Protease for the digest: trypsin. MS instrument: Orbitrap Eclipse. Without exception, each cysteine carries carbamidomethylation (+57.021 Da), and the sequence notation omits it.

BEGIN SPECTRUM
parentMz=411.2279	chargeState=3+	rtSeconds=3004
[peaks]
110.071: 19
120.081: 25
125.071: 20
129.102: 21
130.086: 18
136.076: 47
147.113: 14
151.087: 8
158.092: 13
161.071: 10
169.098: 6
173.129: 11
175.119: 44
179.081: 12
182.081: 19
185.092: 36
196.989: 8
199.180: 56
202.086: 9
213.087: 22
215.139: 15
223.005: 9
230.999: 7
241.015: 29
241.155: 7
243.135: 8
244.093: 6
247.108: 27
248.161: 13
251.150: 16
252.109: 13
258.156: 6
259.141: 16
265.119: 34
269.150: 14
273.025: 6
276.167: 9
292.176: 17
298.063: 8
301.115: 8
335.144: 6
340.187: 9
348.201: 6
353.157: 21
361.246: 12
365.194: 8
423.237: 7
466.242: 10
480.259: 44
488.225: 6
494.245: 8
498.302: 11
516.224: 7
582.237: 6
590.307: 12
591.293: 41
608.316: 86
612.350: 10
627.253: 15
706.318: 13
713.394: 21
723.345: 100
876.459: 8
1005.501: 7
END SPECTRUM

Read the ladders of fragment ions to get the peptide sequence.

The neutral mass is 1230.662 Da for the 3+ precursor at m/z 411.2279.

y ions in order from the C-terminus, measured from water plus a proton (19.018):
y1 147.113: +128.095 = K
y2 248.161: +101.048 = T
y3 361.246: +113.085 = L/I
y4 498.302: +137.056 = H
y5 612.350: +114.048 = N
y6 713.394: +101.044 = T
y7 876.459: +163.065 = Y
y8 1005.501: +129.042 = E
From the last y ion up to MH+: 226.17 = maybe L/I + L/I

These steps get as far as (226.17 Da)EYTNHLTK, leaving the gaps open. Mass does not tell L from I, so L stands for either.

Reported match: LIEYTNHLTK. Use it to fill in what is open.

- LI: calculated 226.168, observed 226.17
The whole peptide comes to 1230.661 Da, against 1230.662 measured.

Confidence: confident
Assignments: 110.071 imm. H, 129.102 y1-H2O, 130.086 y1-NH3, 136.076 imm. Y, 147.113 y1, 199.180 a2, 248.161 y2, 335.144 int. TNH-H2O, 353.157 int. TNH, 361.246 y3, 365.194 int. NHL, 466.242 int. TNHL, 494.245 y8-H2O++, 498.302 y4, 516.224 int. YTNH, 612.350 y5, 713.394 y6, 876.459 y7, 1005.501 y8